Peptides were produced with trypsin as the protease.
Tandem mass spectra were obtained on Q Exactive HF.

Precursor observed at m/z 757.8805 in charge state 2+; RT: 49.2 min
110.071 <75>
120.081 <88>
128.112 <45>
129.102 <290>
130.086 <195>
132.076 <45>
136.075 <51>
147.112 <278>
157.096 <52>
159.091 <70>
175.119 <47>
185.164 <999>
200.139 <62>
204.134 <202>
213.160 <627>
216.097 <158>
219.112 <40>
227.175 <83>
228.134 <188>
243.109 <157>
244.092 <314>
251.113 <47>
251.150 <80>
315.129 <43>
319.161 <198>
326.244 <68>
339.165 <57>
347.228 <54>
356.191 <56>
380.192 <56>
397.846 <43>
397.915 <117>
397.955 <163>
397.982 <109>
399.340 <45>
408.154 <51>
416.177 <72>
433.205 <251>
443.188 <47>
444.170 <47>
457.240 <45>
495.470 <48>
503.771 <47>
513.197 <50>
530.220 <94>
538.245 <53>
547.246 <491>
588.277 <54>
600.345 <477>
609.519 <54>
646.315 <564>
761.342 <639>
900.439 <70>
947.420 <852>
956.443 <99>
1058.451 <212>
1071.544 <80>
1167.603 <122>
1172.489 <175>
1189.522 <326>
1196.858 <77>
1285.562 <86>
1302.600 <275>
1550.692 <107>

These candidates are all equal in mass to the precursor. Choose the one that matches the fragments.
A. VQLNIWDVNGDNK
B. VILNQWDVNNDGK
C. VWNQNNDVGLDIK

Answer: B, VILNQWDVNNDGK.

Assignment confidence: high, 99%
Ion assignments: 129.102 (y1-H2O), 130.086 (y1-NH3), 147.112 (y1), 159.091 (W immonium), 185.164 (a2), 200.139 (int. LN-CO), 204.134 (y2), 213.160 (b2), 227.175 (int. IL), 228.134 (int. LN), 243.109 (int. NQ), 319.161 (y3), 326.244 (b3), 356.191 (int. LNQ), 416.177 (y4-NH3), 433.205 (y4), 443.188 (int. DVNN), 530.220 (y5-NH3), 538.245 (y9(2+)), 547.246 (y5), 646.315 (y6), 761.342 (y7), 947.420 (y8), 1058.451 (y9-NH3), 1172.489 (y10-NH3), 1189.522 (y10), 1302.600 (y11)